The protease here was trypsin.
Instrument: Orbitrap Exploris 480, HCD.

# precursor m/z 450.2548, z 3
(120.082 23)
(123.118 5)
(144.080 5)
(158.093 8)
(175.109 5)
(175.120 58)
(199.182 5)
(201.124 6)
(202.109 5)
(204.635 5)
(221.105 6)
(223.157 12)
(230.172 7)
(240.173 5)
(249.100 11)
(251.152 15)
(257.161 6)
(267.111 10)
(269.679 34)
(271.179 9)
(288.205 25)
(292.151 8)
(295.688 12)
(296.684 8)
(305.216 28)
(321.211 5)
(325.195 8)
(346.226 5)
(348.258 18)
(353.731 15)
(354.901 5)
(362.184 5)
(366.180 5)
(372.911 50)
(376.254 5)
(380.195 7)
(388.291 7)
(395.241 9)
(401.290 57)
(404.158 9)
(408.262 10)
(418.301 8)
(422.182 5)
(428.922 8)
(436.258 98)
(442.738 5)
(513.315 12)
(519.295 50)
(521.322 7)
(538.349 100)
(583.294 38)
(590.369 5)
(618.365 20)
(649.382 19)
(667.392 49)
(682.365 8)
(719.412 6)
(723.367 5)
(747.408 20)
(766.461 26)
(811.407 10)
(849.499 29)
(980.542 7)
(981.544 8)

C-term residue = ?
That is arginine (R).

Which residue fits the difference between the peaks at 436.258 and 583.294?
Taking the difference yields 147.036, in agreement with methionine (M) with oxidation, residue mass 147.035.

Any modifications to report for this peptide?
Yes, a TMTpro tag on the N-terminus and oxidation on M2.

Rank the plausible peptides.
[TMTpro]-MM[Oxidation]VEHLLR (secure)

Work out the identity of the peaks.
158.09: y1-NH3+ | 175.12: y1+ | 223.16: internal HL-CO | 249.10: internal EH-H2O | 251.15: internal HL | 267.11: internal EH | 269.68: y4++ | 271.18: y2-NH3+ | 288.21: y2+ | 305.22: intact tag | 325.20: y5-H2O++ | 362.18: internal EHL-H2O | 366.18: internal VEH | 380.20: internal EHL | 401.29: y3+ | 408.26: a1+ | 428.92: prec-CH4SO+++ | 436.26: b1+ | 519.30: b2-CH4SO+ | 521.32: y4-NH3+ | 538.35: y4+ | 583.29: b2+ | 618.37: b3-CH4SO+ | 649.38: y5-H2O+ | 667.39: y5+ | 682.37: b3+ | 747.41: b4-CH4SO+ | 766.46: y6+ | 811.41: b4+ | 849.50: y7-CH4SO+

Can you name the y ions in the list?
y1, y2, y3, y4, y5 and y6.